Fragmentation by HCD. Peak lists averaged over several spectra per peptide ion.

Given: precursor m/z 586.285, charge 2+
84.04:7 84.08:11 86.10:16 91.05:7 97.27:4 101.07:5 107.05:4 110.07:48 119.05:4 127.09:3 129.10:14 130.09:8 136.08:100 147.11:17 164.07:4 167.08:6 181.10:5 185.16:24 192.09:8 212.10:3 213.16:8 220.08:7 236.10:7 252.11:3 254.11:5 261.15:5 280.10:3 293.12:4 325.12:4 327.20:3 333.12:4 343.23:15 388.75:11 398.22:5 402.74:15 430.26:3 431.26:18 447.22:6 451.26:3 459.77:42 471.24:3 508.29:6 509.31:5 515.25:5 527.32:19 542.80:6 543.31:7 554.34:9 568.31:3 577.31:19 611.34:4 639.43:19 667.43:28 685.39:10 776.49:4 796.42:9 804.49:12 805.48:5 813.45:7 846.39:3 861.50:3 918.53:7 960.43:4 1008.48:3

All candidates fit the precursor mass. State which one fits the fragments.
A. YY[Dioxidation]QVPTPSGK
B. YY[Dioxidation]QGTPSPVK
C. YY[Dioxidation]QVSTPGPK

Answer: B

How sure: 99%
Peaks accounted for: 84.04 = imm(Q-NH3), 84.08 = imm(K-NH3), 101.07 = imm(Q), 129.10 = y1-H2O, 130.09 = y1-NH3, 136.08 = imm(Y), 147.11 = y1, 343.23 = y3, 398.22 = y8-H2O++, 430.26 = y4, 509.31 = y5-H2O, 527.32 = y5, 611.34 = y6-NH3, 685.39 = y7, 796.42 = y8-NH3, 813.45 = y8